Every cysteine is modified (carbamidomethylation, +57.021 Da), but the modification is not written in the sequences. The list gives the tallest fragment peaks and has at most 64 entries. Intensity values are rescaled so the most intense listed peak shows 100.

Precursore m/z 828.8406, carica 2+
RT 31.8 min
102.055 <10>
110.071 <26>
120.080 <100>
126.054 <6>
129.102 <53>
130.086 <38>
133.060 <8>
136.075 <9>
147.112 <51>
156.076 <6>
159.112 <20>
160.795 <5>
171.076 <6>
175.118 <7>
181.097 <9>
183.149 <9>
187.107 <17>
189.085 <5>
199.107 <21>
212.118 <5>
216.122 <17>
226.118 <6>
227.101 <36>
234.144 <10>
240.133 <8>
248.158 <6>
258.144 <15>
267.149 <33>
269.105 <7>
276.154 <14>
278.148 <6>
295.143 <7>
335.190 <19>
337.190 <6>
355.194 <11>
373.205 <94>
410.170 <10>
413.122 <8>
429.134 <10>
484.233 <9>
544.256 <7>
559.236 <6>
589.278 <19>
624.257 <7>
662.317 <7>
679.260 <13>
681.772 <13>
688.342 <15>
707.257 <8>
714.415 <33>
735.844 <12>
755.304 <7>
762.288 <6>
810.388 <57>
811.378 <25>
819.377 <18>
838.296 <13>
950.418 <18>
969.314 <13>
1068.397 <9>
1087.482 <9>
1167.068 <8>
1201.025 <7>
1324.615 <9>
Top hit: FFDCHMMVSEPEK, probability 0.99
Modifications: only the fixed ones
Cleavages seen: 11 of 12
Protein: Ribulose-phosphate 3-epimerase (DASC09_033310, A0AAV5QN01)
Residues: 73-85
Neutral mass: 1655.667 Da
Order not fixed by the main ion series: S9-E10
What each peak is: y1 = 147.112 | y2 = 276.154 | y3 = 373.205 | y5 = 589.278 | y6 = 688.342 | y7 = 819.377 | y8 = 950.418 | y9 = 1087.482 | y9++ = 544.256 | y10++ = 624.257 | y11++ = 681.772 | y12++ = 755.304 | b2 = 295.143 | b3 = 410.170 | b5 = 707.257 | b6 = 838.296 | b8 = 1068.397 | y1-H2O = 129.102 | y1-NH3 = 130.086 | y2-H2O = 258.144 | y3-H2O = 355.194 | y4-H2O = 484.233 | a2 = 267.149 | a5 = 679.260 | int VS-CO = 159.112 | int VS = 187.107 | int EP-CO = 199.107 | int EP = 227.101 | int HM = 269.105 | int DCH = 413.122 | int CHM = 429.134 | imm. E = 102.055 | imm. H = 110.071 | imm. F = 120.080

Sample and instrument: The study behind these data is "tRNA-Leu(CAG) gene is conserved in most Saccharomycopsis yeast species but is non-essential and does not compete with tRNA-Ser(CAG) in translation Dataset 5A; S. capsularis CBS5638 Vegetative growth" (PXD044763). The sample was taken from Saccharomycopsis capsularis. Protease used: trypsin. Note that the data were acquired on Q Exactive with HCD fragmentation.